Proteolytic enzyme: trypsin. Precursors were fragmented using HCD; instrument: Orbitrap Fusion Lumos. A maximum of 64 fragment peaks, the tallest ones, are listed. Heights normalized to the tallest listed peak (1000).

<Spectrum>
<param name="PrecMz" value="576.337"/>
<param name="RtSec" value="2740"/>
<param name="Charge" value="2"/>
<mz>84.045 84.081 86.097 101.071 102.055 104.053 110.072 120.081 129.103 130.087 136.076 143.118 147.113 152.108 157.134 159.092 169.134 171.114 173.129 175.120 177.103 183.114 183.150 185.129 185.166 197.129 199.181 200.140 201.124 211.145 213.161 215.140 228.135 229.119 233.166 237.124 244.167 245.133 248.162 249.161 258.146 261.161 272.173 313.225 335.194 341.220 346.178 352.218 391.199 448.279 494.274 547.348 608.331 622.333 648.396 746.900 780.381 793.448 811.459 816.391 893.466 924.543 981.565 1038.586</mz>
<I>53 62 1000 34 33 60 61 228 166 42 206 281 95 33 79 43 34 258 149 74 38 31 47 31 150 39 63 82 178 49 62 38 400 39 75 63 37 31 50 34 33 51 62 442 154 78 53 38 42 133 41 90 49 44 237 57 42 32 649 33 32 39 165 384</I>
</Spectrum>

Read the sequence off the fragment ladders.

Given a precursor m/z of 576.337 and a charge of 2+, the neutral mass equals 1150.659 Da.

y ladder, read from the C-terminal end, beginning with water plus a proton (19.018):
y1 147.113: +128.095 = K
y2 248.162: +101.049 = T
y3 335.194: +87.032 = S
y4 448.279: +113.085 = L/I
y5 547.348: +99.069 = V
y6 648.396: +101.048 = T
y7 811.459: +163.063 = Y
y8 924.543: +113.084 = L/I
y9 981.565: +57.022 = G
y10 1038.586: +57.021 = G
MH+ - last y ion: 113.08 = L/I

b series, read from the N-terminus, starting from a proton (1.007):
b2 171.114: +170.107 = a gap (could be A + V, or G + L/I, in either order)
b3 228.135: +57.021 = G
b4 341.220: +113.085 = L/I

We match the spectrum to IGGIYTVLSTK, calculated mass 1150.660 Da. Telling L from I takes more than these masses.

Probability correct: 99%
Peak assignments: 147.113 [y1+ +K], 248.162 [y2+ +T], 335.194 [y3+ +S], 448.279 [y4+ +L], 547.348 [y5+ +V], 648.396 [y6+ +T], 811.459 [y7+ +Y], 924.543 [y8+ +I], 981.565 [y9+ +G], 1038.586 [y10+ +G], 171.114 [b2+ +IG], 228.135 [b3+ +G], 341.220 [b4+ +I], 129.103 [y1-H2O+], 130.087 [y1-NH3+], 793.448 [y7-H2O+], 143.118 [a2+], 200.140 [a3+], 313.225 [a4+], 173.129 [internal-TV-CO], 183.114 [internal-TV-H2O], 185.166 [internal-VL-CO], 201.124 [internal-TV], 213.161 [internal-VL], 391.199 [internal-GGIY], 84.081 [K-NH3 immonium], 86.097 [L/I immonium], 136.076 [Y immonium]